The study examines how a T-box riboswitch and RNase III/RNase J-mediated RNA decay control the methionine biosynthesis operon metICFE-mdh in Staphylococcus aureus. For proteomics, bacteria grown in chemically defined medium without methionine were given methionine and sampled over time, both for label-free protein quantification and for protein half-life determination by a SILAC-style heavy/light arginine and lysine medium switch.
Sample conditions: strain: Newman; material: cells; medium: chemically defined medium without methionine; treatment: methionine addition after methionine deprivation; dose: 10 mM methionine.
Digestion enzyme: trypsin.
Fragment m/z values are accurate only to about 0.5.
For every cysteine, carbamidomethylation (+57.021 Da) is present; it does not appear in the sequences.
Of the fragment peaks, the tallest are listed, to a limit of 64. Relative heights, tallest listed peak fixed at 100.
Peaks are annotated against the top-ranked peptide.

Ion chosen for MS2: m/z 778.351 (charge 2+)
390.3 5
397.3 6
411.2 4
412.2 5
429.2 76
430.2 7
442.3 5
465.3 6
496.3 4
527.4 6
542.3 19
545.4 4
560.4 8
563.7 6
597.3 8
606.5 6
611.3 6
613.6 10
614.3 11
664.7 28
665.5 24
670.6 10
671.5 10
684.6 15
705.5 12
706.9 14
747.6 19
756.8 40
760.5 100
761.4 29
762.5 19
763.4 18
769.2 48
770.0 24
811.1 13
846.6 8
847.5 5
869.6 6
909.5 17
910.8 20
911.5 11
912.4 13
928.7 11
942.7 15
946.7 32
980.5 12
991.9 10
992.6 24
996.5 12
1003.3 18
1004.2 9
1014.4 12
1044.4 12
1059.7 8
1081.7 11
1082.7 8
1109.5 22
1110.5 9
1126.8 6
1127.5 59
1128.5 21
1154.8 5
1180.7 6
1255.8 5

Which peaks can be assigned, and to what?
429.2	y4+
542.3	y5+
705.5	y6+
762.5	y7+
909.5	y8+
980.5	y9+
1081.7	y10+
670.6	y12++
1014.4	b9+
1127.5	b10+
411.2	y4-H2O+
412.2	y4-NH3+
996.5	b9-H2O+
1109.5	b10-H2O+
769.2	parent-H2O++
430.2	y4+ 13C
1082.7	y10+ 13C
1110.5	b10-H2O+ 13C
1128.5	b10+ 13C

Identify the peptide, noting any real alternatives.
TDEETAM(ox)GYIPNAK (firm)

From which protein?
Uncharacterized protein (NWMN_1650, A0A0H3K8U3), residues 26 to 39.

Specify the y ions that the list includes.
y4, y5, y6, y7, y8, y9, y10 and y12.

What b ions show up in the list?
b9 and b10.